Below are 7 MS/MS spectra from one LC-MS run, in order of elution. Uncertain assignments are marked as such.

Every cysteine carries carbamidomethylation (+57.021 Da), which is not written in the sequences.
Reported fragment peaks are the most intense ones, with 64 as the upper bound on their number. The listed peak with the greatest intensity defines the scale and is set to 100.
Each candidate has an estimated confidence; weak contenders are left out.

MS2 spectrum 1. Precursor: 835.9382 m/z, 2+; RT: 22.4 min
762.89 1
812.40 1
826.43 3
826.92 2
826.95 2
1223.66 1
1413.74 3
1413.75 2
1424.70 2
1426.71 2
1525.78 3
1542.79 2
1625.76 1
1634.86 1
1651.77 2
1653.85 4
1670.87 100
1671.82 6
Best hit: KQ[+0.9840]TGTISQQLHSDVK
Probability: 0.80
Assigned peaks:
762.89 1 b14++
812.40 1 none
826.43 3 none
826.92 2 none
826.95 2 parent-H2O++
1223.66 1 b11+
1413.74 3 y13+
1413.75 2 none
1424.70 2 none
1426.71 2 none
1525.78 3 y14-NH3+
1542.79 2 y14+
1625.76 1 none
1634.86 1 none
1651.77 2 none
1653.85 4 none
1670.87 100 parent+
1671.82 6 none

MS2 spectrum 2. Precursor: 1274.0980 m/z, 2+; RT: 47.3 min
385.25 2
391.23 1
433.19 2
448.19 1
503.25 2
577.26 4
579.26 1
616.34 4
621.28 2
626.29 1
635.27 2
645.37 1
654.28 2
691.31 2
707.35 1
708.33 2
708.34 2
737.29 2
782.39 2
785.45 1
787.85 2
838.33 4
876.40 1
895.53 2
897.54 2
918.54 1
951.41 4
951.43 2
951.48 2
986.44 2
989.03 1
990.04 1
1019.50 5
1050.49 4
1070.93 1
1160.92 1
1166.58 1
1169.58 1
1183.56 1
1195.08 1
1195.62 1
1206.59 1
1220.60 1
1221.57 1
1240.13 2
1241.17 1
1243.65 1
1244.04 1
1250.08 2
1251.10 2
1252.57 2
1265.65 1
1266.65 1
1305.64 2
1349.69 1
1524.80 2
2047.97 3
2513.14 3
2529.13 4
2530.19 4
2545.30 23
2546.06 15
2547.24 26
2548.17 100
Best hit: TGLFSNSPTNYGSAVVLTCGSN[+0.9840]GNK picked at isotope +1
Probability: 0.40
Close rivals: TGLFSN[+0.9840]SPTNYGSAVVLTCGSN[+0.9840]GNK 0.35; TGLFSN[+0.9840]SPTNYGSAVVLTCGSNGN[+0.9840]K 0.10
Source protein: Uncharacterized protein (D1632_15980, A0A3M7L8X8)
Assigned peaks (first sequence):
385.25 2 none
391.23 1 none
433.19 2 none
448.19 1 none
503.25 2 none
577.26 4 y6+
579.26 1 none
616.34 4 none
621.28 2 none
626.29 1 none
635.27 2 none
645.37 1 none
654.28 2 none
691.31 2 none
707.35 1 b7+
708.33 2 none
708.34 2 none
737.29 2 y7+
782.39 2 none
785.45 1 none
787.85 2 none
838.33 4 y8+
876.40 1 none
895.53 2 none
897.54 2 none
918.54 1 none
951.41 4 none
951.43 2 y9+
951.48 2 none
986.44 2 none
989.03 1 none
990.04 1 none
1019.50 5 none
1050.49 4 y10+
1070.93 1 none
1160.92 1 none
1166.58 1 none
1169.58 1 none
1183.56 1 none
1195.08 1 none
1195.62 1 none
1206.59 1 none
1220.60 1 y12+
1221.57 1 b12-H2O+
1240.13 2 none
1241.17 1 none
1243.65 1 none
1244.04 1 none
1250.08 2 none
1251.10 2 none
1252.57 2 none
1265.65 1 none
1266.65 1 none
1305.64 2 none
1349.69 1 none
1524.80 2 none
2047.97 3 none
2513.14 3 none
2529.13 4 none
2530.19 4 none
2545.30 23 none
2546.06 15 none
2547.24 26 none
2548.17 100 none

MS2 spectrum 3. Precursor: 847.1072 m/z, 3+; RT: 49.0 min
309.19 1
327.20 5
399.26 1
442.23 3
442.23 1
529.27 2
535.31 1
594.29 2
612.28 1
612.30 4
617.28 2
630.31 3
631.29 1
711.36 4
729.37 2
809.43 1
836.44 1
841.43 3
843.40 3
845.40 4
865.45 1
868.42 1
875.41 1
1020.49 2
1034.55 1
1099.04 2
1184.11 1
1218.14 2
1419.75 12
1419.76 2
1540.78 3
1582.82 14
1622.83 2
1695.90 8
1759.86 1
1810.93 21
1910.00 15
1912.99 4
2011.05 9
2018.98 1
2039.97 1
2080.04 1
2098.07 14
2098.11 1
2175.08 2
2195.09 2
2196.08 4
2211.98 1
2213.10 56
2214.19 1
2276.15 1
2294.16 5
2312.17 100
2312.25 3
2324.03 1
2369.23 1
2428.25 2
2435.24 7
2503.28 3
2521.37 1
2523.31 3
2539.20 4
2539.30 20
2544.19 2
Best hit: NIVN[+0.9840]STVDIYPSQVKDVMTISSK
Probability: 0.90
PTMs: deamidation on N4
Elemental formula: C110H183N27O39S
Bond coverage: 10 of 22
Source protein: T9SS C-terminal target domain-containing protein (D1632_17680, A0A3M7L6A9)
Assigned peaks:
309.19 1 b3-H2O+
327.20 5 b3+
399.26 1 none
442.23 3 b4+
442.23 1 none
529.27 2 b5+
535.31 1 y5+
594.29 2 none
612.28 1 none
612.30 4 b6-H2O+
617.28 2 none
630.31 3 b6+
631.29 1 none
711.36 4 none
729.37 2 none
809.43 1 none
836.44 1 none
841.43 3 parent-NH3+++
843.40 3 none
845.40 4 none
865.45 1 none
868.42 1 none
875.41 1 none
1020.49 2 none
1034.55 1 none
1099.04 2 none
1184.11 1 none
1218.14 2 none
1419.75 12 y13+
1419.76 2 none
1540.78 3 none
1582.82 14 y14+
1622.83 2 none
1695.90 8 y15+
1759.86 1 none
1810.93 21 y16+
1910.00 15 y17+
1912.99 4 none
2011.05 9 y18+
2018.98 1 none
2039.97 1 none
2080.04 1 none
2098.07 14 y19+
2098.11 1 none
2175.08 2 none
2195.09 2 y20-H2O+
2196.08 4 y20-NH3+
2211.98 1 none
2213.10 56 y20+
2214.19 1 none
2276.15 1 none
2294.16 5 y21-H2O+
2312.17 100 y21+
2312.25 3 none
2324.03 1 none
2369.23 1 none
2428.25 2 none
2435.24 7 none
2503.28 3 none
2521.37 1 none
2523.31 3 none
2539.20 4 none
2539.30 20 parent+
2544.19 2 none

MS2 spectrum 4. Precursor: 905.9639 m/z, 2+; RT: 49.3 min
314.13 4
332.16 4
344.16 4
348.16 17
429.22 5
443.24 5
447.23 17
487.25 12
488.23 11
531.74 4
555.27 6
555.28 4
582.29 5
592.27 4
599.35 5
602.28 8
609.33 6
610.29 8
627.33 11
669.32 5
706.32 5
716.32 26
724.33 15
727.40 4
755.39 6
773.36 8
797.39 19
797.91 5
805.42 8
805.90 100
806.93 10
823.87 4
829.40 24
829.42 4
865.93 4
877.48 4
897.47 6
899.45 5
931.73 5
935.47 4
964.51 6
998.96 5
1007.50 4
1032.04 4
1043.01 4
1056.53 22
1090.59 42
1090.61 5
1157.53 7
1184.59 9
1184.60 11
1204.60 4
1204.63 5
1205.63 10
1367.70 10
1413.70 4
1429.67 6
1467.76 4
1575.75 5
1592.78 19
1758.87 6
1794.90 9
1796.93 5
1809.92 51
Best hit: SLPTDLQNLINN[+0.9840]PENK
Probability: 0.45
Close rivals: SLPTDLQNLINNPEN[+0.9840]K 0.35; SLPTDLQNLIN[+0.9840]NPENK 0.05
Too few site-determining ions to place the modification firmly.
Assigned peaks (first sequence):
314.13 4 int(PTD)
332.16 4 none
344.16 4 none
348.16 17 none
429.22 5 none
443.24 5 none
447.23 17 none
487.25 12 y4+
488.23 11 none
531.74 4 none
555.27 6 none
555.28 4 none
582.29 5 none
592.27 4 none
599.35 5 none
602.28 8 y5+
609.33 6 b6-H2O+
610.29 8 none
627.33 11 b6+
669.32 5 int(PTDLQN)
706.32 5 none
716.32 26 y6+
724.33 15 none
727.40 4 none
755.39 6 b7+
773.36 8 none
797.39 19 y14-NH3++
797.91 5 none
805.42 8 none
805.90 100 y14++
806.93 10 none
823.87 4 none
829.40 24 y7+
829.42 4 none
865.93 4 none
877.48 4 none
897.47 6 none
899.45 5 none
931.73 5 none
935.47 4 none
964.51 6 b9-H2O+
998.96 5 none
1007.50 4 none
1032.04 4 none
1043.01 4 none
1056.53 22 y9+
1090.59 42 none
1090.61 5 none
1157.53 7 none
1184.59 9 y10+
1184.60 11 none
1204.60 4 none
1204.63 5 none
1205.63 10 none
1367.70 10 none
1413.70 4 none
1429.67 6 none
1467.76 4 none
1575.75 5 none
1592.78 19 y14-H2O+
1758.87 6 none
1794.90 9 none
1796.93 5 none
1809.92 51 none

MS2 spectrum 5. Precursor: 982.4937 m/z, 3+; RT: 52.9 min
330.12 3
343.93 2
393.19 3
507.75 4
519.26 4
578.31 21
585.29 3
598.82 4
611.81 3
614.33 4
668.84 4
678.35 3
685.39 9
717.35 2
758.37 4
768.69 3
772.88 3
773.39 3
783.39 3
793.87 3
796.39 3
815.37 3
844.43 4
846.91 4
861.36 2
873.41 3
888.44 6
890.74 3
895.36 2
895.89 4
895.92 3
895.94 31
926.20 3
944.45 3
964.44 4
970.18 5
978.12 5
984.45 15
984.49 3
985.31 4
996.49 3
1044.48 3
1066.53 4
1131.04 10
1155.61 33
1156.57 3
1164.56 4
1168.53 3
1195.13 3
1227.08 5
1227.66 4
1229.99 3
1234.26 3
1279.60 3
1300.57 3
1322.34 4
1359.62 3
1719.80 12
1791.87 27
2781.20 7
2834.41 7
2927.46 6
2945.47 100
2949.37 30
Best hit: FPDAEGNIKNYIVQ[+0.9840]EAPIMEPELQAK
Probability: 0.10
Close rivals: FPDAEGNIKN[+0.9840]YIVQEAPIMEPELQAK 0.10; FPDAEGN[+0.9840]IKNYIVQEAPIMEPELQAK 0.05
Too few site-determining ions to place the modification firmly.
Assigned peaks (first sequence):
330.12 3 none
343.93 2 none
393.19 3 none
507.75 4 none
519.26 4 none
578.31 21 y10++
585.29 3 none
598.82 4 none
611.81 3 none
614.33 4 none
668.84 4 none
678.35 3 y12++
685.39 9 y6+
717.35 2 none
758.37 4 none
768.69 3 none
772.88 3 none
773.39 3 none
783.39 3 y14-H2O++
793.87 3 none
796.39 3 none
815.37 3 none
844.43 4 none
846.91 4 none
861.36 2 none
873.41 3 none
888.44 6 none
890.74 3 none
895.36 2 none
895.89 4 none
895.92 3 none
895.94 31 b16++
926.20 3 none
944.45 3 b17++
964.44 4 none
970.18 5 none
978.12 5 none
984.45 15 none
984.49 3 none
985.31 4 none
996.49 3 none
1044.48 3 none
1066.53 4 b19++
1131.04 10 b20++
1155.61 33 y10+
1156.57 3 none
1164.56 4 none
1168.53 3 none
1195.13 3 none
1227.08 5 none
1227.66 4 none
1229.99 3 none
1234.26 3 none
1279.60 3 none
1300.57 3 none
1322.34 4 none
1359.62 3 none
1719.80 12 b15+
1791.87 27 none
2781.20 7 none
2834.41 7 none
2927.46 6 none
2945.47 100 parent+
2949.37 30 none

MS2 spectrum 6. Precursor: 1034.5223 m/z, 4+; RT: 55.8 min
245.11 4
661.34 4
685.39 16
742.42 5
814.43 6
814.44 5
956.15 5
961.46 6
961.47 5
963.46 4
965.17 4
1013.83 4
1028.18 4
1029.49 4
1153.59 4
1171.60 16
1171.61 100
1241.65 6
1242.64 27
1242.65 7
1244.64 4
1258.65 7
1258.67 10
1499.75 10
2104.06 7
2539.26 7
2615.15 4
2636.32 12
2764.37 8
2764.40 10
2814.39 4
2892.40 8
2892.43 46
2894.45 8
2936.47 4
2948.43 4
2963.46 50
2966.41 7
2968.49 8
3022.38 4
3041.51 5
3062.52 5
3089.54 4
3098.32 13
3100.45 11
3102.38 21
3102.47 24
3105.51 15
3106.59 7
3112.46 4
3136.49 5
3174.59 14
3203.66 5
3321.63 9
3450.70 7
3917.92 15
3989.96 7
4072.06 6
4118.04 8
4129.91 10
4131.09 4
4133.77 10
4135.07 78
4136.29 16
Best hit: FSDNENLIIKFPDAEGNIKN[+0.9840]YIVQEAPIM[+15.9949]EPELQAK
Probability: 0.40
Close rivals: FSDNENLIIKFPDAEGN[+0.9840]IKNYIVQEAPIM[+15.9949]EPELQAK 0.35
Too few site-determining ions to place the modification firmly.
Assigned peaks (first sequence):
245.11 4 none
661.34 4 b11++
685.39 16 y6+
742.42 5 none
814.43 6 y7+
814.44 5 none
956.15 5 none
961.46 6 y8+
961.47 5 none
963.46 4 none
965.17 4 none
1013.83 4 none
1028.18 4 none
1029.49 4 b9-NH3+
1153.59 4 y10-H2O+
1171.60 16 y10+
1171.61 100 none
1241.65 6 none
1242.64 27 y11+
1242.65 7 none
1244.64 4 none
1258.65 7 none
1258.67 10 none
1499.75 10 y13+
2104.06 7 none
2539.26 7 none
2615.15 4 none
2636.32 12 b23+
2764.37 8 b24+
2764.40 10 none
2814.39 4 y25+
2892.40 8 none
2892.43 46 none
2894.45 8 none
2936.47 4 none
2948.43 4 none
2963.46 50 none
2966.41 7 none
2968.49 8 none
3022.38 4 none
3041.51 5 none
3062.52 5 none
3089.54 4 y27+
3098.32 13 none
3100.45 11 none
3102.38 21 none
3102.47 24 none
3105.51 15 none
3106.59 7 none
3112.46 4 none
3136.49 5 none
3174.59 14 b28+
3203.66 5 none
3321.63 9 b29+
3450.70 7 b30+
3917.92 15 b34+
3989.96 7 none
4072.06 6 none
4118.04 8 none
4129.91 10 none
4131.09 4 none
4133.77 10 none
4135.07 78 parent+
4136.29 16 none

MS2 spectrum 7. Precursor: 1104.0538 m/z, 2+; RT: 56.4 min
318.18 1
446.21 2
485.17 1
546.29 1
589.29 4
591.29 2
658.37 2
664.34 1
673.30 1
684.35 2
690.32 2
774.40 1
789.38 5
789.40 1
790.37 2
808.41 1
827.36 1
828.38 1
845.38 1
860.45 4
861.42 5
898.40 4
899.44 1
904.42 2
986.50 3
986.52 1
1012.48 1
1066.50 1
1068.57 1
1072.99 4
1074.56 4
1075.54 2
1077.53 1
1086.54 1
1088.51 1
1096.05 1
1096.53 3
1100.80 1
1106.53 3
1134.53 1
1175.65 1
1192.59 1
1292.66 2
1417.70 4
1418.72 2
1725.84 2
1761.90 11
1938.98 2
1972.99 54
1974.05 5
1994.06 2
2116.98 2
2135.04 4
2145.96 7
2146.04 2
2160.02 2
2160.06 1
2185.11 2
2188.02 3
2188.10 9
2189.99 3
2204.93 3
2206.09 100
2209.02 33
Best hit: AYPNPFVDEVTISDIANVN[+0.9840]K
Probability: 0.30
Close rivals: AYPNPFVDEVTISDIAN[+0.9840]VNK 0.30
Too few site-determining ions to place the modification firmly.
Assigned peaks (first sequence):
318.18 1 none
446.21 2 b4+
485.17 1 none
546.29 1 y5+
589.29 4 none
591.29 2 none
658.37 2 none
664.34 1 none
673.30 1 b6-NH3+
684.35 2 none
690.32 2 b6+
774.40 1 y7+
789.38 5 b7+
789.40 1 none
790.37 2 none
808.41 1 none
827.36 1 none
828.38 1 none
845.38 1 none
860.45 4 none
861.42 5 y8+
898.40 4 none
899.44 1 none
904.42 2 b8+
986.50 3 none
986.52 1 none
1012.48 1 none
1066.50 1 none
1068.57 1 none
1072.99 4 none
1074.56 4 none
1075.54 2 y10+
1077.53 1 none
1086.54 1 none
1088.51 1 none
1096.05 1 none
1096.53 3 none
1100.80 1 none
1106.53 3 none
1134.53 1 none
1175.65 1 none
1192.59 1 none
1292.66 2 none
1417.70 4 none
1418.72 2 y13+
1725.84 2 none
1761.90 11 y16+
1938.98 2 none
1972.99 54 y18+
1974.05 5 none
1994.06 2 none
2116.98 2 none
2135.04 4 none
2145.96 7 none
2146.04 2 none
2160.02 2 none
2160.06 1 none
2185.11 2 none
2188.02 3 none
2188.10 9 none
2189.99 3 none
2204.93 3 none
2206.09 100 none
2209.02 33 none

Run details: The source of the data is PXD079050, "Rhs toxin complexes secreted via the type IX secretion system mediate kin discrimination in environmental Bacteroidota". In terms of species, the sample is from Chryseobacterium nematophagum. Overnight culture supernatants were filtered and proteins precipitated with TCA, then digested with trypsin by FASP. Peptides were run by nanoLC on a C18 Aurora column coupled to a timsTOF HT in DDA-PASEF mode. Conditions of this sample: material: culture supernatant (secreted proteins); genotype: wild type; time: overnight culture; extract: TCA precipitation. Protein cleavage by trypsin. Mass spectrometer: timsTOF HT.